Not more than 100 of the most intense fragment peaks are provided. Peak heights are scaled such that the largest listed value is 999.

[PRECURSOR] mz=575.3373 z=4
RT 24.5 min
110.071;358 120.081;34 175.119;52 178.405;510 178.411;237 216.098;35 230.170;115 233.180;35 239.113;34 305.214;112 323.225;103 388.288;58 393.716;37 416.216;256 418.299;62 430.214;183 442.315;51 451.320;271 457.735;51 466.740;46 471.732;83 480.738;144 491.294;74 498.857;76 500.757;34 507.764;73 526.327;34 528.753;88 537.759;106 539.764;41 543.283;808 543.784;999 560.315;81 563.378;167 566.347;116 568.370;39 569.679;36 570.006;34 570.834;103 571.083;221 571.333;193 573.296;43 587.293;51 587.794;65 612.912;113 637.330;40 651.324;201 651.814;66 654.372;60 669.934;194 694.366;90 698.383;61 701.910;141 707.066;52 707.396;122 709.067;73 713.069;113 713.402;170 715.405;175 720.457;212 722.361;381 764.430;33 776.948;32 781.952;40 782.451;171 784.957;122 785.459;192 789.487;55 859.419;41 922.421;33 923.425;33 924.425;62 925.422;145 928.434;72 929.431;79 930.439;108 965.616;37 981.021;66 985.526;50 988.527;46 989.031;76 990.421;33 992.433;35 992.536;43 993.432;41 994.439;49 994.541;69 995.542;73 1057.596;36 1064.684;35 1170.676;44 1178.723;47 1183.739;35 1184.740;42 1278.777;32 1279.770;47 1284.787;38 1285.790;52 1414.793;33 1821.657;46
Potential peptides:
  [+304.2071]-WC[+57.0215]AHTNVELK[+304.2071]K[+304.2071] [0.99]
Elemental formula: C85[13C]21H171N21[15N]6O26S; Share of listed intensity explained: 34%; Protein: DNA-dependent protein kinase catalytic subunit (PRKDC, P78527); Position in protein: 300-310; Taxon: Homo sapiens
Explained peaks: 110.07 -> imm. H | 305.21 -> intact tag | 430.21 -> b4 2+ | 442.32 -> y2 2+ | 451.32 -> y1 | 471.73 -> b5-H2O 2+ | 480.74 -> b5 2+ | 491.29 -> b1 | 498.86 -> y3 2+ | 526.33 -> y8 3+ | 528.75 -> b6-H2O 2+ | 537.76 -> b6 2+ | 563.38 -> y4 2+ | 570.83 -> precursor-H2O 4+ | 571.08 -> precursor-NH3 4+ | 571.33 -> precursor-NH3 4+ isotope | 587.29 -> b7 2+ | 587.79 -> b7 2+ isotope | 612.91 -> y5 2+ | 651.32 -> b2 | 651.81 -> b8 2+ | 669.93 -> y6 2+ | 694.37 -> a3 | 720.46 -> y7 2+ | 722.36 -> b3 | 859.42 -> b4

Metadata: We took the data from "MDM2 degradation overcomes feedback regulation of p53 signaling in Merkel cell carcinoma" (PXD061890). Taxon: Homo sapiens. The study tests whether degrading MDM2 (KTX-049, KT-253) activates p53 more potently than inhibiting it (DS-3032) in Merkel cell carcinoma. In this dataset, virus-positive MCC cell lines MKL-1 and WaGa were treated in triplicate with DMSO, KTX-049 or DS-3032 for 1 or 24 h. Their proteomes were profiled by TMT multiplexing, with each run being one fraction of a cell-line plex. The protein sample was treated with trypsin for digestion. MS/MS on Orbitrap Fusion Lumos, fragmentation by HCD.